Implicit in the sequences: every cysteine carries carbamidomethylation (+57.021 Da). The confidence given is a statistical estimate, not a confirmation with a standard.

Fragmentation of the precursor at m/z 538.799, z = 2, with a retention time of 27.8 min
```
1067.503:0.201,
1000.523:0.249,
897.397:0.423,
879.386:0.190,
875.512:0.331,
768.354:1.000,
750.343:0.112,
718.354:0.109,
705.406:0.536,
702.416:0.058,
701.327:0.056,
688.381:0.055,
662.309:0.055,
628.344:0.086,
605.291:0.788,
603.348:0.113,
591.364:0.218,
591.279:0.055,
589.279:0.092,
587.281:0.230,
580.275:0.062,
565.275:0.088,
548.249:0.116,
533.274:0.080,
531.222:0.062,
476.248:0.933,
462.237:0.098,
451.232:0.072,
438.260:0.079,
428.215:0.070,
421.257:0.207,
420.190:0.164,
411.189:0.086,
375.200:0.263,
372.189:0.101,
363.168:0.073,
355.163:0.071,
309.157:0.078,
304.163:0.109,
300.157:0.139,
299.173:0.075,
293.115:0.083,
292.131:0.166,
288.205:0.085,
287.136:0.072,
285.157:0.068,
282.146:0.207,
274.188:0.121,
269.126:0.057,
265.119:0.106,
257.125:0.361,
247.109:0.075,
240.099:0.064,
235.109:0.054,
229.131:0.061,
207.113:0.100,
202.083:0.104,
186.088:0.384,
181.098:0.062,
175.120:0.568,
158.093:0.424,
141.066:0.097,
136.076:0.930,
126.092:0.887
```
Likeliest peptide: SNK(+42.01)NK(+42.01)FVR
Est. probability: 90%
Monoisotopic mass: 1075.5774 Da
Explained intensity: 29%
Backbone bonds with an ion: 6 of 7
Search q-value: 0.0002
Organism: Saccharomyces cerevisiae
Residues the ladder does not order: S1-N2
Assignments:
```
1067.503:0.201 "unknown",
1000.523:0.249 "unknown",
897.397:0.423 "unknown",
879.386:0.190 "unknown",
875.512:0.331 "y6",
768.354:1.000 "unknown",
750.343:0.112 "unknown",
718.354:0.109 "unknown",
705.406:0.536 "y5",
702.416:0.058 "unknown",
701.327:0.056 "unknown",
688.381:0.055 "y5-NH3",
662.309:0.055 "unknown",
628.344:0.086 "unknown",
605.291:0.788 "unknown",
603.348:0.113 "unknown",
591.364:0.218 "y4",
591.279:0.055 "unknown",
589.279:0.092 "unknown",
587.281:0.230 "unknown",
580.275:0.062 "unknown",
565.275:0.088 "unknown",
548.249:0.116 "unknown",
533.274:0.080 "unknown",
531.222:0.062 "unknown",
476.248:0.933 "unknown",
462.237:0.098 "unknown",
451.232:0.072 "unknown",
438.260:0.079 "y6++",
428.215:0.070 "unknown",
421.257:0.207 "y3",
420.190:0.164 "unknown",
411.189:0.086 "unknown",
375.200:0.263 "unknown",
372.189:0.101 "b3",
363.168:0.073 "unknown",
355.163:0.071 "b3-NH3",
309.157:0.078 "unknown",
304.163:0.109 "unknown",
300.157:0.139 "unknown",
299.173:0.075 "unknown",
293.115:0.083 "unknown",
292.131:0.166 "unknown",
288.205:0.085 "unknown",
287.136:0.072 "unknown",
285.157:0.068 "unknown",
282.146:0.207 "unknown",
274.188:0.121 "y2",
269.126:0.057 "unknown",
265.119:0.106 "unknown",
257.125:0.361 "unknown",
247.109:0.075 "unknown",
240.099:0.064 "unknown",
235.109:0.054 "b4-NH3++",
229.131:0.061 "unknown",
207.113:0.100 "unknown",
202.083:0.104 "b2",
186.088:0.384 "unknown",
181.098:0.062 "unknown",
175.120:0.568 "y1",
158.093:0.424 "y1-NH3",
141.066:0.097 "unknown",
136.076:0.930 "unknown",
126.092:0.887 "K(ac)-NH3 immonium"
```

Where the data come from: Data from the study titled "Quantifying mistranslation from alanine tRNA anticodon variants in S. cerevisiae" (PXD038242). Taxon: Saccharomyces cerevisiae. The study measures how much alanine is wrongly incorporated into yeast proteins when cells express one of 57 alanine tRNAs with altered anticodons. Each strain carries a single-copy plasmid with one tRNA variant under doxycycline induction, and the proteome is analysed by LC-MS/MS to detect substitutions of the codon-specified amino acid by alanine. Sample details: material: cells; medium: medium lacking leucine and uracil. Proteins were digested with trypsin. Fragmentation was carried out by HCD, with Orbitrap Eclipse as the instrument.